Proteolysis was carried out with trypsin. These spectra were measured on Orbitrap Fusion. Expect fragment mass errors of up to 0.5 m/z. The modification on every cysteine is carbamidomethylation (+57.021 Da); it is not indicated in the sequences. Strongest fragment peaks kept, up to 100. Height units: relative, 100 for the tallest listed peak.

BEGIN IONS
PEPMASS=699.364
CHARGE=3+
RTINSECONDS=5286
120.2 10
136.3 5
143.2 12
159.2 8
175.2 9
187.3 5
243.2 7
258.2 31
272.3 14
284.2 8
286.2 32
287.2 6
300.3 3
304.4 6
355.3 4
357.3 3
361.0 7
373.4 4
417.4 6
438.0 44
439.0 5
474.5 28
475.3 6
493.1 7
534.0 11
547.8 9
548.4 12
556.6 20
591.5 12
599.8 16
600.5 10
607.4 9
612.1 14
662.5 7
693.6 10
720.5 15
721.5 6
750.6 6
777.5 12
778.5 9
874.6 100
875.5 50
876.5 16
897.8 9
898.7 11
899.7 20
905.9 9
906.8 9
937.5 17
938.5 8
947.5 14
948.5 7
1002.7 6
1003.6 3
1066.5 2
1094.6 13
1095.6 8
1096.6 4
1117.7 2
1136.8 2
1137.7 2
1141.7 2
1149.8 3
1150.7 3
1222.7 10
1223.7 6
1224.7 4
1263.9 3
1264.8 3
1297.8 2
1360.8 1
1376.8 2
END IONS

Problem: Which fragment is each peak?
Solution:
175.2,y1
373.4,y3
187.3,y3++
591.5,y5
777.5,y7
874.6,y8
438.0,y8++
1002.7,y9
1149.8,y10
905.9,y16++
286.2,b2
607.4,b5
304.4,b5++
417.4,b7++
947.5,b8
474.5,b8++
1094.6,b9
547.8,b9++
1222.7,b10
612.1,b10++
258.2,a2
720.5,y6 or b6
693.6,p-H2O+++
120.2,imm(F)
875.5,y8 isotope
948.5,b8 isotope
1003.6,y9 isotope
1095.6,b9 isotope
1150.7,y10 isotope
1223.7,b10 isotope

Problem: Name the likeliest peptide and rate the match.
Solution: (+26)-VCPSHILNFQPGEAFVVR, probable, 85%

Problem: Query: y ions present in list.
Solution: y1, y3, y5, y7, y8, y9, y10 and y16.

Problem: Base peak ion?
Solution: The annotation at m/z 874.6 is y8, which stands for the last 8 residues (PGEAFVVR), charge 1+.